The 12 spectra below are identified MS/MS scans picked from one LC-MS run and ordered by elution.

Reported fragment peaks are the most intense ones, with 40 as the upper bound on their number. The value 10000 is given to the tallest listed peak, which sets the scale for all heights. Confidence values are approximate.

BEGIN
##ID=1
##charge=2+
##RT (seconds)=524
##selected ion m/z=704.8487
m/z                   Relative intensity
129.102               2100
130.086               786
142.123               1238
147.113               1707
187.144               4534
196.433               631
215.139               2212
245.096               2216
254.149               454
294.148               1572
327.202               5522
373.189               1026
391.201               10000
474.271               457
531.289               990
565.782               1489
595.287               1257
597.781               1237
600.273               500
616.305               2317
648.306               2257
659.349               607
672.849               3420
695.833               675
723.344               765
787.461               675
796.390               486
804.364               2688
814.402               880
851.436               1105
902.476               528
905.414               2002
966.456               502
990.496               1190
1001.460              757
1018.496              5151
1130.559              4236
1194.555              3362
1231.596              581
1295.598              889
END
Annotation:
147.11 y1 +K
294.15 y2 +M[+15.9949]
391.20 y3 +P
595.29 y5 +GF
723.34 y6 +Q
851.44 y7 +K
966.46 y8 +D
1194.56 y11 +GGN
597.78 y11(2+)
1295.60 y12 +T
648.31 y12(2+)
215.14 b2 +IT
814.40 b8
1018.50 b10 +GF
129.10 y1-H2O
130.09 y1-NH3
327.20 y3-CH4SO
373.19 y3-H2O
474.27 y4-CH4SO
531.29 y5-CH4SO
659.35 y6-CH4SO
902.48 y8-CH4SO
1130.56 y11-CH4SO
565.78 y11-CH4SO(2+)
1231.60 y12-CH4SO
616.31 y12-CH4SO(2+)
254.15 b3-H2O
796.39 b8-H2O
1001.46 b10-NH3
187.14 a2
990.50 a10
672.85 precursor-CH4SO(2+)
695.83 precursor-H2O(2+)
245.10 internal-PM[+15.9949]
Peptide: ITGGNDKQGFPM[+15.9949]K, probability 0.99
Molecular formula: C60H97N17O20S
Bond coverage: 9 of 12
From protein: 40S ribosomal protein S6 (SMACR_06262, A0A8S8ZJN1)

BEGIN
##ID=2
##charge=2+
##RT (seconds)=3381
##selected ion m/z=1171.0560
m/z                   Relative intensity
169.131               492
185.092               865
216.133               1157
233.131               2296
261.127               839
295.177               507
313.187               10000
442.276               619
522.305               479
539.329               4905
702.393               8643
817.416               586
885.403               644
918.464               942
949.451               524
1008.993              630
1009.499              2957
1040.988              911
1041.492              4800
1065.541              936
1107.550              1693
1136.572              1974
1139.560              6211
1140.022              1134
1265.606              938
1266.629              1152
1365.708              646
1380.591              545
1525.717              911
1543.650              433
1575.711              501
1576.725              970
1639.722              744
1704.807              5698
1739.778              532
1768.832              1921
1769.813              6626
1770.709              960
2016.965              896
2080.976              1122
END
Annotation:
442.28 y4
539.33 y5 +P
702.39 y6 +Y
817.42 y7 +D
918.46 y8 +T
1065.54 y9 +F
1136.57 y10 +A
1265.61 y11 +E
2080.98 y18
1040.99 y18(2+)
261.13 b2 +M[+15.9949]I
1639.72 b14
522.31 y5-NH3
1704.81 y15-CH4SO
1008.99 y18-CH4SO(2+)
1575.71 b14-CH4SO
233.13 a2
295.18 internal-PSK-H2O
313.19 internal-PSK
Peptide: M[+15.9949]IPSKPM[+15.9949]C[+57.0215]VEAFTDYPPLGR, probability 0.99
Molecular formula: C103H161N25O31S3
Bond coverage: 9 of 19
From protein: Elongation factor 1-alpha (TEF, Q09069)

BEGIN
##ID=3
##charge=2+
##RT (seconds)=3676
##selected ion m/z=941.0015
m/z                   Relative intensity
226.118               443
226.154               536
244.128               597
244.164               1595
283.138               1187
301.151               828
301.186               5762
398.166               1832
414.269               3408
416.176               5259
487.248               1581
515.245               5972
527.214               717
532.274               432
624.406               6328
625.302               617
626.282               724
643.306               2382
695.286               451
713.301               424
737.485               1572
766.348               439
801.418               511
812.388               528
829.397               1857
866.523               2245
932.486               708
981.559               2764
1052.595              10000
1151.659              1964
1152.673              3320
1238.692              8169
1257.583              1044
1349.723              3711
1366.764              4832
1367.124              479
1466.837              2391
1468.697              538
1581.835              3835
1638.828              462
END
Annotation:
244.16 y2 +PK
301.19 y3 +G
414.27 y4 +I
624.41 y6 +PI
737.49 y7 +L
866.52 y8 +E
981.56 y9 +D
1052.60 y10 +A
1151.66 y11 +V
1238.69 y12 +S
1366.76 y13 +Q
301.15 b3 +GDK
416.18 b4 +D
515.25 b5 +V
643.31 b6 +Q
829.40 b8 +SV
1257.58 b12
226.15 y2-H2O
1349.72 y13-NH3
283.14 b3-H2O
398.17 b4-H2O
626.28 b6-NH3
713.30 b7-NH3
487.25 a5
932.49 precursor-NH3(2+)
244.13 internal-DK
Peptide: GDKDVQSVADELPIIGPK, probability 0.99
Molecular formula: C82H137N21O29
Bond coverage: 13 of 17
From protein: Tryptophan synthase (SMACR_08139, A0A8S8ZDN7)

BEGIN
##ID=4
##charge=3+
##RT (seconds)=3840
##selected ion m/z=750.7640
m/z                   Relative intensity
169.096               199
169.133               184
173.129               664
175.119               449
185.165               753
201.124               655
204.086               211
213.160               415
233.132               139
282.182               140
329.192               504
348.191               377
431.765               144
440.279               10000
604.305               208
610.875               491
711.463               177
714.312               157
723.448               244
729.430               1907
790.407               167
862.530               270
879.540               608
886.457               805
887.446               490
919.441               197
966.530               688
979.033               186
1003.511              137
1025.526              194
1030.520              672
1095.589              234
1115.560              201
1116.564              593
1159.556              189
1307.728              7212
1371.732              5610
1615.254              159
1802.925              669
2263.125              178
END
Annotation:
175.12 y1 +R
329.19 y3 +PG
711.46 y6 +LLR
879.54 y8 +PA
440.28 y8(2+)
610.88 y11(2+) +ILD
213.16 b2 +VI
1371.73 b12
862.53 y8-NH3
431.77 y8-NH3(2+)
966.53 b9-CH4SO
1307.73 b12-CH4SO
185.17 a2
729.43 precursor-CH4SO(3+)
169.10 internal-PA
282.18 internal-PAL
Peptide: VIM[+15.9949]ATNRLDILDPALLRPGR, probability 0.90
Molecular formula: C98H172N30O28S
Bond coverage: 6 of 19
From protein: 26S proteasome regulatory subunit 8 homolog (SMACR_04125, A0A8S8ZHT0)

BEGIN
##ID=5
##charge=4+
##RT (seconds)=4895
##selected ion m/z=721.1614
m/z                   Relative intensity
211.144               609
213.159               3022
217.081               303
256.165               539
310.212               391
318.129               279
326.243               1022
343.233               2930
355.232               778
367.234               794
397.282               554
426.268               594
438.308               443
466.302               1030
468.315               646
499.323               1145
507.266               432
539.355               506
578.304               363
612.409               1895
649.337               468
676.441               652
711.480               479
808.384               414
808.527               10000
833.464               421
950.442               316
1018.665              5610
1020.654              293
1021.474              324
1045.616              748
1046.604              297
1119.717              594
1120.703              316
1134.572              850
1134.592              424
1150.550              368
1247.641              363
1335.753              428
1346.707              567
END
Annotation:
343.23 y3 +PVK
499.32 y5 +GV
612.41 y6 +I
711.48 y7 +V
808.53 y8 +P
1018.67 y10 +PL
1119.72 y11 +T
213.16 b2 +VI
326.24 b3 +I
397.28 b4 +A
468.32 b5 +A
539.36 b6 +A
1045.62 b12
833.46 y16-NH3(2+)
211.14 internal-LP
217.08 internal-SE
256.17 internal-IAA
310.21 internal-LPV
318.13 internal-SET
367.23 internal-PVIG
466.30 internal-PVIGV
Peptide: VIIAAAGGAAHLPGM[+15.9949]ISSETPLPVIGVPVK, probability 0.90
Molecular formula: C131H221N33O37S
Bond coverage: 13 of 29
From protein: Phosphoribosylaminoimidazole carboxylase (SMACR_02914, A0A8S9A0F3)

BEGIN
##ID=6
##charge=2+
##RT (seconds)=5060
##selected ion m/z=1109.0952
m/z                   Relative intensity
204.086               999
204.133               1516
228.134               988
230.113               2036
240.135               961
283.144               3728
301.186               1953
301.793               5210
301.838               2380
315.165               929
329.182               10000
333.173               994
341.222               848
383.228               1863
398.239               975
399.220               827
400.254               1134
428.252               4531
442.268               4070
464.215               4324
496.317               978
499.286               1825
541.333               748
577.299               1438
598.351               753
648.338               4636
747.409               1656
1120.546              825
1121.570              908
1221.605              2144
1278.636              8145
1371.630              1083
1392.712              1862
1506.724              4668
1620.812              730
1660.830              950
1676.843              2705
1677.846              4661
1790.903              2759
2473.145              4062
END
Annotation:
204.13 y2 +GK
333.17 y3 +E
464.22 y4 +M
577.30 y5 +I
648.34 y6 +A
747.41 y7 +V
1120.55 y11
1221.61 y12 +T
1278.64 y13 +G
1506.72 y15 +DL
1676.84 y17 +GI
329.18 b4
428.25 b5 +V
541.33 b6 +I
598.35 b7 +G
315.17 y3-H2O
240.14 b3-H2O
301.19 a4
400.25 a5
228.13 internal-GAV
230.11 internal-TGA
399.22 internal-IGID
1677.85 y17 iso1
Peptide: VTGAVIGIDLGTTNSAVAIMEGK, probability 0.99
Molecular formula: C95H165N25O33S
Bond coverage: 14 of 22
From protein: Iron-sulfur cluster biogenesis chaperone, mitochondrial (SMACR_03781, A0A8S8ZHR6)

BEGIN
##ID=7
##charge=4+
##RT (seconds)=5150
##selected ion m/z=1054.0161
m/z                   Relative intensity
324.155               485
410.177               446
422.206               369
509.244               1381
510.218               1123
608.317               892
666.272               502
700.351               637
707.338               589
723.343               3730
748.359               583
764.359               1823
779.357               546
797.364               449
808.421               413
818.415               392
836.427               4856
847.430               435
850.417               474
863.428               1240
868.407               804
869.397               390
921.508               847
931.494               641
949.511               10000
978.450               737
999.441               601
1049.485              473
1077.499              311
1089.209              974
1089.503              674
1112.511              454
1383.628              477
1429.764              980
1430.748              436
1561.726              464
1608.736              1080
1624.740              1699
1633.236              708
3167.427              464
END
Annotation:
422.21 y3 +M[+15.9949]QK
707.34 y6 +GLD
764.36 y7 +G
863.43 y8 +V
978.45 y9 +D
1049.49 y10 +A
1624.74 y15
3167.43 y30
410.18 b4
509.24 b5 +V
608.32 b6 +V
723.34 b7 +D
836.43 b8 +I
949.51 b9 +L
868.41 y16-NH3(2+)
818.42 b8-H2O
931.49 b9-H2O
921.51 a9
324.16 internal-PPE
510.22 internal-PPEAD
Peptide: HSNAVVDILPPEADSSIAMLGVDEKPDVTYADVGGLDM[+15.9949]QK, probability 0.90
Molecular formula: C181H290N46O65S2
Bond coverage: 14 of 39
From protein: 26S proteasome regulatory subunit 6B homolog (SMACR_03700, A0A8S9A389)

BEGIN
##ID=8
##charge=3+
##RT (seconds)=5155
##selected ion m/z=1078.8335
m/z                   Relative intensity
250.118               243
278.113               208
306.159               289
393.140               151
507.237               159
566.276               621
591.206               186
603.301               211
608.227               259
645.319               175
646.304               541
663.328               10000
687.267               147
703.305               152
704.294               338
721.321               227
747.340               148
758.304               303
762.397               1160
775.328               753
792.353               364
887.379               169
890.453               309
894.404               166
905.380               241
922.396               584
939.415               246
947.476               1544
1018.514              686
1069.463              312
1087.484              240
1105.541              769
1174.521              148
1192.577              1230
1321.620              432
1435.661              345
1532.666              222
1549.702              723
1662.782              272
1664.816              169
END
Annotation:
306.16 y2 +MR
566.28 y4 +PY
663.33 y5 +P
762.40 y6 +V
890.45 y7 +Q
947.48 y8 +G
1018.51 y9 +A
1105.54 y10 +S
1192.58 y11 +S
1321.62 y12 +E
1435.66 y13 +N
1549.70 y14 +N
1662.78 y15 +I
278.11 b2 +NY
393.14 b3 +D
608.23 b5 +NT
721.32 b6 +L
792.35 b7 +A
939.42 b8 +F
646.30 y5-NH3
1532.67 y14-NH3
591.21 b5-NH3
703.31 b6-H2O
704.29 b6-NH3
775.33 b7-NH3
922.40 b8-NH3
1069.46 b9-NH3
250.12 a2
Peptide: NYDNTLAFFSGNEVINNESSAGQVPPYMR, probability 0.99
Molecular formula: C141H208N38O48S
Bond coverage: 19 of 28
From protein: 1,3-beta-glucanosyltransferase (SMACR_06772, A0A8S8ZPZ2)

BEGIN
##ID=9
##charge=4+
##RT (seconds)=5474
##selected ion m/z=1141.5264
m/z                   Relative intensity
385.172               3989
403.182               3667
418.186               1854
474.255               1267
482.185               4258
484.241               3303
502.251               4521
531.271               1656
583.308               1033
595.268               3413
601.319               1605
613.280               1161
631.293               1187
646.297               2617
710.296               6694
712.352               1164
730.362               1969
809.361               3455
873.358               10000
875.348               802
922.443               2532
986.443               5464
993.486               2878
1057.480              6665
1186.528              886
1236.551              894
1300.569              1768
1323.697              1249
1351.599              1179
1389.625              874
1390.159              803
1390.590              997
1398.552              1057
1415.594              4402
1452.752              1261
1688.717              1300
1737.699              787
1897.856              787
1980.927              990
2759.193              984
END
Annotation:
482.19 y3 +C[+57.0215]M[+15.9949]R
595.27 y4 +I
710.30 y5 +D
873.36 y6 +Y
986.44 y7 +L
1057.48 y8 +A
1186.53 y9 +E
1300.57 y10 +N
1415.59 y11 +D
1688.72 y13 +C[+57.0215]I
403.18 b4
502.25 b5 +V
601.32 b6 +V
730.36 b7 +E
418.19 y3-CH4SO
531.27 y4-CH4SO
646.30 y5-CH4SO
809.36 y6-CH4SO
922.44 y7-CH4SO
993.49 y8-CH4SO
1351.60 y11-CH4SO
385.17 b4-H2O
484.24 b5-H2O
583.31 b6-H2O
712.35 b7-H2O
474.26 a5
Peptide: VSDTVVEPYNATLSVHQLVENSDETFC[+57.0215]IDNEALYDIC[+57.0215]M[+15.9949]R, probability 0.90
Molecular formula: C194H300N50O71S3
Bond coverage: 14 of 38

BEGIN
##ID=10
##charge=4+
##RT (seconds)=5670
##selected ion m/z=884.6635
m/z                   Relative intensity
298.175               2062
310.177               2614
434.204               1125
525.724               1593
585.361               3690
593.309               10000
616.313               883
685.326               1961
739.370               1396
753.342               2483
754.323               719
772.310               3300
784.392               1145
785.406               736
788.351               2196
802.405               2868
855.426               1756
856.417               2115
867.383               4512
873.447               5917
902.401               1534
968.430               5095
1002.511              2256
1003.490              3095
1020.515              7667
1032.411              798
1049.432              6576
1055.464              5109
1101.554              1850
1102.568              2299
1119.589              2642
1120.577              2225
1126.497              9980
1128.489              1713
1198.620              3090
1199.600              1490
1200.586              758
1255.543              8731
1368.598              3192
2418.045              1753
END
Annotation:
310.18 y2 +YK
593.31 y4 +PW
753.34 y5 +C[+57.0215]
867.38 y6 +N
968.43 y7 +T
1055.46 y8 +S
1126.50 y9 +A
1255.54 y10 +E
434.20 b4
802.41 b8
873.45 b9 +A
1020.52 b10 +F
1119.59 b11 +V
685.33 b7-H2O
784.39 b8-H2O
856.42 b9-NH3
1002.51 b10-H2O
1003.49 b10-NH3
1102.57 b11-NH3
1198.62 b12-H2O
1199.60 b12-NH3
298.18 internal-PIS
616.31 internal-PISGFN
Peptide: VGYNPATVAFVPISGFNGDNM[+15.9949]LEASTNC[+57.0215]PWYK, probability 0.90
Molecular formula: C159H231N39O49S2
Bond coverage: 13 of 31
From protein: Elongation factor 1-alpha (TEF, Q09069)

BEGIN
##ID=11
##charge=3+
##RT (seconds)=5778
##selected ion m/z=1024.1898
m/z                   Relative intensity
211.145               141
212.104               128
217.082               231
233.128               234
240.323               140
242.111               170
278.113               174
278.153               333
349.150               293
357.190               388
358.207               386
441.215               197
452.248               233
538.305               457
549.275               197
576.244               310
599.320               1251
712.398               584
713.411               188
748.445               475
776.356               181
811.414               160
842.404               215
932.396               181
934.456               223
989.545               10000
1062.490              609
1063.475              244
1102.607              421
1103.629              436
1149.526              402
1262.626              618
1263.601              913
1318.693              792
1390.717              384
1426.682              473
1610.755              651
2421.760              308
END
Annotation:
278.15 y2 +MK
538.31 y4 +FI
748.45 y6 +PI
989.55 y9 +PGS
1318.69 y12 +SEI
1062.49 b9
1149.53 b10 +S
1262.63 b11 +L
1610.76 b14 +YNA
211.15 b2-NH3
217.08 internal-SE
242.11 internal-PGS
278.11 internal-YN
349.15 internal-YNA
452.25 internal-PGSPI
599.32 internal-PGSPIF
Peptide: KVLSEDNFESLYNAAASEIPGSPIFIMK, probability 0.90
Molecular formula: C139H216N32O44S
Bond coverage: 9 of 27
From protein: Biotin carboxylase (SMACR_09567, A0A8S8ZG96)

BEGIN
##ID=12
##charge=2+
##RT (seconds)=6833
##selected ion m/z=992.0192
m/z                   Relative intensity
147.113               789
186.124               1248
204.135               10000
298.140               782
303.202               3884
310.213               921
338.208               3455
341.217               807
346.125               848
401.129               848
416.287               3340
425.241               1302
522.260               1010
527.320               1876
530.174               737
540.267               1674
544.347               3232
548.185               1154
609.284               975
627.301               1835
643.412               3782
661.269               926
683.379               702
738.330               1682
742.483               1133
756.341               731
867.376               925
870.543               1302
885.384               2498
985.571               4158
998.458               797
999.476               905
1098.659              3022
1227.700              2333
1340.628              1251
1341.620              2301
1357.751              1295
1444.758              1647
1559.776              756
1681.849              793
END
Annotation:
147.11 y1 +K
204.14 y2 +G
303.20 y3 +V
416.29 y4 +L
544.35 y5 +Q
643.41 y6 +V
742.48 y7 +V
870.54 y8 +Q
985.57 y9 +D
1098.66 y10 +L
1227.70 y11 +E
338.21 b3 +[-17.0265]-QLL
425.24 b4 +S
540.27 b5 +D
627.30 b6 +S
756.34 b7 +E
885.38 b8 +E
1340.63 b12
186.12 y2-H2O
527.32 y5-NH3
522.26 b5-H2O
609.28 b6-H2O
738.33 b7-H2O
867.38 b8-H2O
310.21 a3
341.22 internal-VQL
346.13 internal-SEE
Peptide: [-17.0265]-QLLSDSEELDQVVQLVGK, probability 0.99
Molecular formula: C86H143N21O32
Bond coverage: 15 of 17
From protein: V-type proton ATPase catalytic subunit A (SMACR_07533, A0A8S8ZUJ3)

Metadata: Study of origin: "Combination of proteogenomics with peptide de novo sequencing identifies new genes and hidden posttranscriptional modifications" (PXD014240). The sample is from Sordaria macrospora. Proteogenomics study refining the genome annotation of the model fungus Sordaria macrospora by combining database searches, six-frame translation and de novo peptide sequencing. Wild-type mycelium was grown in different media (BMM, CM, SWG) and for different times (2 to 7 days) to cover developmental and physiological states, including detection of A-to-I RNA editing events. Conditions of this sample: strain: R19027 (wild type); genotype: wild type; genome: PRJNA391581; material: mycelium; time: 7 days; medium: BMM liquid medium; method: trypsin digestion, pH 8. Enzymatic digestion was performed using trypsin.